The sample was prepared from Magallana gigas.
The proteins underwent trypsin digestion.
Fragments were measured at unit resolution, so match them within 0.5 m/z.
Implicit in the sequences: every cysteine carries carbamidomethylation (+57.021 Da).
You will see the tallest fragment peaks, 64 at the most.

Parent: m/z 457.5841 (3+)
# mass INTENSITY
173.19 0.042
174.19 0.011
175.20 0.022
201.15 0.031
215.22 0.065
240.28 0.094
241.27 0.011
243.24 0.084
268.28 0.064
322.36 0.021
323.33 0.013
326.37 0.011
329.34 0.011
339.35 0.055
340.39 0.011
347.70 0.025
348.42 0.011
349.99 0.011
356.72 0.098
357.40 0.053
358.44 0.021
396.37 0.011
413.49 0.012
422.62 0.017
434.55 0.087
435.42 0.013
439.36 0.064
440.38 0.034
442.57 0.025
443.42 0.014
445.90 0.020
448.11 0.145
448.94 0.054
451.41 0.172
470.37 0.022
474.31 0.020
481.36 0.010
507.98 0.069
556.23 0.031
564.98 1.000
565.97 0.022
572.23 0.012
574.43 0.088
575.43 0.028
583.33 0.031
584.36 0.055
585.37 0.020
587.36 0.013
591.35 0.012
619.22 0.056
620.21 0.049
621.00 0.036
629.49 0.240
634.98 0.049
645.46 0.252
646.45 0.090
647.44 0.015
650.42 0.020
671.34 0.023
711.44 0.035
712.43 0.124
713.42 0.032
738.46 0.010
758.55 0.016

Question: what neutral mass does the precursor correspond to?
1369.730 Da, found by subtracting 1.00728 from the m/z and multiplying the difference by 3.

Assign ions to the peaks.
y1 (175.20), y8^2 (451.41), y9^2 (507.98), y10^2 (564.98), y11^2 (629.49), b2 (243.24), b3 (357.40), b4 (470.37), a2 (215.22)

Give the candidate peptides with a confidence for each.
IENLGEVLRGDR (confidence 0.99)

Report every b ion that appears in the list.
b2, b3 and b4.

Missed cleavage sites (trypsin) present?
1 altogether: after R9.

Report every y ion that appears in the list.
y1, y8, y9, y10 and y11.

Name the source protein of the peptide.
Transmembrane 9 superfamily member (A0A8W8J331), residues 73 to 84.